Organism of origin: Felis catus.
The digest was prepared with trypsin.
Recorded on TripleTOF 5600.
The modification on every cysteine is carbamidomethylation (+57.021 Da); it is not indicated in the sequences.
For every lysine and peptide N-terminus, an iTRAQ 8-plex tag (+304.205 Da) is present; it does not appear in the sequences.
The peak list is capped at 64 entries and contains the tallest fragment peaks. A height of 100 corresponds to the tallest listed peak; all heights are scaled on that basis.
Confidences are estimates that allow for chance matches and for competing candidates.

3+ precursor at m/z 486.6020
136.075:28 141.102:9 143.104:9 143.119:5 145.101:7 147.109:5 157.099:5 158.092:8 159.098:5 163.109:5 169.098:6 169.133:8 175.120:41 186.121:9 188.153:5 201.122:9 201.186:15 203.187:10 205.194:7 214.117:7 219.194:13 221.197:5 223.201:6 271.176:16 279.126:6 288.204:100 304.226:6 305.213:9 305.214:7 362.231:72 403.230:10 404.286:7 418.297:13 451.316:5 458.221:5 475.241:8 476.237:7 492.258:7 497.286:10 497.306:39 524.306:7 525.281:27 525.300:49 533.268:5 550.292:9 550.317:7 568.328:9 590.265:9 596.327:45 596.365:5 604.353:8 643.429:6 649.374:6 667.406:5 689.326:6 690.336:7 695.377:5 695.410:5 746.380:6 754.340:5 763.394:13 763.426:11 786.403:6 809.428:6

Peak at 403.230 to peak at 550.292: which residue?
Subtraction gives 147.062, which matches the residue mass of phenylalanine (F) (147.068).

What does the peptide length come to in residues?
10 residues in total.

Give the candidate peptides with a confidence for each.
GYAVNVFDIR
Est. probability: 0.99

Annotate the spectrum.
288.204 -> y2, 362.231 -> b1, 525.300 -> b2, 596.327 -> b3, 175.120 -> y1, 497.306 -> a2, 136.075 -> imm. Y, 271.176 -> y2-NH3, 403.230 -> y3, 550.292 -> y4, 568.328 -> a3, 158.092 -> y1-NH3, 214.117 -> int. VN, 305.214 -> intact tag, 649.374 -> y5, 746.380 -> y6-NH3, 667.406 -> a4, 533.268 -> y4-NH3, 695.410 -> b4

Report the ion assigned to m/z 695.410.
m/z 695.410 is assigned as b4, that is, the first 4 residues (GYAV), charge 1+.

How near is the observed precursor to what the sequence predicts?
A theoretical m/z of 486.6066 puts the error at -9.6 ppm.

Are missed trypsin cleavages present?
No missed cleavages.

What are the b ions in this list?
b1, b2, b3 and b4.